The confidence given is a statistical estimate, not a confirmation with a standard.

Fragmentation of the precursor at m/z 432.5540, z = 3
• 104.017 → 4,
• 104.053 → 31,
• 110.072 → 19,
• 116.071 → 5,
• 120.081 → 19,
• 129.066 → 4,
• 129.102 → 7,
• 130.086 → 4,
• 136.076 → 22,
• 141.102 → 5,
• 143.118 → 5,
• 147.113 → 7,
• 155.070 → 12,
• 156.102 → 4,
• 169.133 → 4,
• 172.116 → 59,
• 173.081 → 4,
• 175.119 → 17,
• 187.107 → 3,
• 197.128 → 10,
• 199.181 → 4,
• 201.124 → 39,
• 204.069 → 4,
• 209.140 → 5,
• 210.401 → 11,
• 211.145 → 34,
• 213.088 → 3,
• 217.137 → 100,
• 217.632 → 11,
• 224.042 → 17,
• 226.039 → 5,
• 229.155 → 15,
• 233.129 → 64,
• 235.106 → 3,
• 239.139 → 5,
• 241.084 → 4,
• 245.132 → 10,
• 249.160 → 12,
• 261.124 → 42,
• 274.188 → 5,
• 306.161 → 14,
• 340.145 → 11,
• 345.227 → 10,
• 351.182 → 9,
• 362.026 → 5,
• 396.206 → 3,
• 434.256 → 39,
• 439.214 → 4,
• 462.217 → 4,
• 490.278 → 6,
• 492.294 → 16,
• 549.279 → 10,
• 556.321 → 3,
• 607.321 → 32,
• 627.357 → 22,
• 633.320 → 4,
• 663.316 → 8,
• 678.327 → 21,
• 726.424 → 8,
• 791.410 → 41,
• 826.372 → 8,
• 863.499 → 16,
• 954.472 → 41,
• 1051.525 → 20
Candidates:
- MLPYIEDMRK [99%]
PTMs: none; Calculated mass: 1294.6414 Da; Precursor mass error: -0.9 ppm; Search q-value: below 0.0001; Neutral mass: 1294.640 Da; Order not fixed by the main ion series: M1-L2, M8-R9
Ions assigned: 104.053: imm. M | 129.102: y1-H2O | 130.086: y1-NH3 | 136.076: imm. Y | 147.113: y1 | 217.137: a2 | 217.632: y3²⁺ | 245.132: b2 | 351.182: y8³⁺ | 396.206: y6²⁺ | 434.256: y3 | 549.279: y4 | 678.327: y5 | 791.410: y6 | 954.472: y7 | 1051.525: y8

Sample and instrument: The sample under study is from Bacillus subtilis subsp. subtilis str. 168. Conditions of this sample: strain: 168. Proteins were proteolysed with trypsin. The experiment used Q Exactive as its mass spectrometer.